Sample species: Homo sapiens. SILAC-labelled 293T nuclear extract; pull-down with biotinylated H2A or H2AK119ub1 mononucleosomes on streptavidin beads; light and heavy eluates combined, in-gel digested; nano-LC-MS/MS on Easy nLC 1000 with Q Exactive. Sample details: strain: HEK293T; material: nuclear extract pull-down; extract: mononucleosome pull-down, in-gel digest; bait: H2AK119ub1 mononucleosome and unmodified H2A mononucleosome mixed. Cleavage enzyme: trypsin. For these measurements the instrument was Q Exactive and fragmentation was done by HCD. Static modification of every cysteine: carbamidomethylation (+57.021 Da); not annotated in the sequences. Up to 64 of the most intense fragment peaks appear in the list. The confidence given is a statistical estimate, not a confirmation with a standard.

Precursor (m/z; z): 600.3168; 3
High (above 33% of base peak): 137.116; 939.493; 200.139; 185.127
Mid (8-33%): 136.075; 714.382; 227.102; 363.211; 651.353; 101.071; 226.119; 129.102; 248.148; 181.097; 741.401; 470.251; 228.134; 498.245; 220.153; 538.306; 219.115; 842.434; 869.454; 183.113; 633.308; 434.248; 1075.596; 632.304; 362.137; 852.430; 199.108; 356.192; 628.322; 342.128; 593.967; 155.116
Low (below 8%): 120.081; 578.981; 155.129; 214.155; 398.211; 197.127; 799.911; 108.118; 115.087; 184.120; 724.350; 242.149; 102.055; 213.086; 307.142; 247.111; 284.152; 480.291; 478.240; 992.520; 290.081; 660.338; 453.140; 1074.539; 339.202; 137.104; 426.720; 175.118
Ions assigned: 185.127 -> y1 +R(+10), 714.382 -> y6, 842.434 -> y7 +Q, 939.493 -> y8 +P, 470.251 -> y8++, 1075.596 -> y9 +K(+8), 538.306 -> y9++, 651.353 -> y11++ +PE, 284.152 -> b2 +K(+8)M(ox), 498.245 -> b4 +VD, 724.350 -> b6 +PE, 220.153 -> b2-CH4SO, 434.248 -> b4-CH4SO, 741.401 -> b13-H2O++, 578.981 -> prec-CH4SO+++, 339.202 -> internal PQL, 342.128 -> internal DPE, 362.137 -> internal M(ox)VD, 363.211 -> internal PEK(+8), 478.240 -> internal DPEK(+8), 101.071 -> imm(Q), 102.055 -> imm(E)
Possible peptides: {"K(+8)M(ox)VDPEK(+8)PQLGMIDR(+10)": 0.99}
Modifications: a heavy SILAC label on K1, oxidation on M2, a heavy SILAC label on K7 and a heavy SILAC label on R15; Elemental formula: C57[13C]18H129N13[15N]8O24S2; Monoisotopic mass: 1797.9327 Da; Error: -2.3 ppm; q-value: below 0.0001; Protein match: Poly [ADP-ribose] polymerase 1 (PARP1, P09874); Residues: 142-156; Measured neutral mass: 1797.929 Da; Residues the ladder does not order: K1-M2, V3-D4, P5-E6, L10-D14